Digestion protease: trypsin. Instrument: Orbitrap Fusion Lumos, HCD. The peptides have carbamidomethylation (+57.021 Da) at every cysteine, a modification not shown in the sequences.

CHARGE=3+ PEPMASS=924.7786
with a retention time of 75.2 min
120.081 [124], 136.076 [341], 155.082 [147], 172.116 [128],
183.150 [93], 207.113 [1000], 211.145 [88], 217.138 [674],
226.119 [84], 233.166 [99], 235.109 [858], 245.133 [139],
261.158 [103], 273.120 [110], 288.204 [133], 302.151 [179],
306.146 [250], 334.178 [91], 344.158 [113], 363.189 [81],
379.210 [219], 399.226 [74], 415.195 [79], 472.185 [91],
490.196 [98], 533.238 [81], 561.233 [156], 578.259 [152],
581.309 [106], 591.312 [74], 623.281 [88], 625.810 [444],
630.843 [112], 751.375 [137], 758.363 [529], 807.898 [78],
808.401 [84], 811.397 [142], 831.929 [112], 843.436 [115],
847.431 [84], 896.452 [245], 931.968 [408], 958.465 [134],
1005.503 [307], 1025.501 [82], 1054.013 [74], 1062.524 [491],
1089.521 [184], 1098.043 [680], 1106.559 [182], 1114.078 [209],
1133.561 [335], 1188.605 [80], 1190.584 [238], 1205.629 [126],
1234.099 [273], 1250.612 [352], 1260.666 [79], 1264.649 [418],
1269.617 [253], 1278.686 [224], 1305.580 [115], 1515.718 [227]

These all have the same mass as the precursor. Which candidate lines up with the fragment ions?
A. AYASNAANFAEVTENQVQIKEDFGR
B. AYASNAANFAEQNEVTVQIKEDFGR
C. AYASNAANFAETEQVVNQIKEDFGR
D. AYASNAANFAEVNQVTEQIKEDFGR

Answer C: AYASNAANFAETEQVVNQIKEDFGR.

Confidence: very high, 99%
Peak identities:
120.081 → imm(F)
136.076 → imm(Y)
207.113 → a2
235.109 → b2
273.120 → int. ASN
306.146 → b3
344.158 → int. ASNA
379.210 → y3
490.196 → b5-NH3
561.233 → b6-NH3
578.259 → b6
623.281 → y5
751.375 → y6
831.929 → y14++
847.431 → y7-NH3
896.452 → y15++
931.968 → y16++
1005.503 → y17++
1054.013 → y18-NH3++
1062.524 → y18++
1098.043 → y19++
1106.559 → y9
1133.561 → y20++
1188.605 → y10-NH3
1190.584 → y21++
1205.629 → y10
1234.099 → y22++
1269.617 → y23++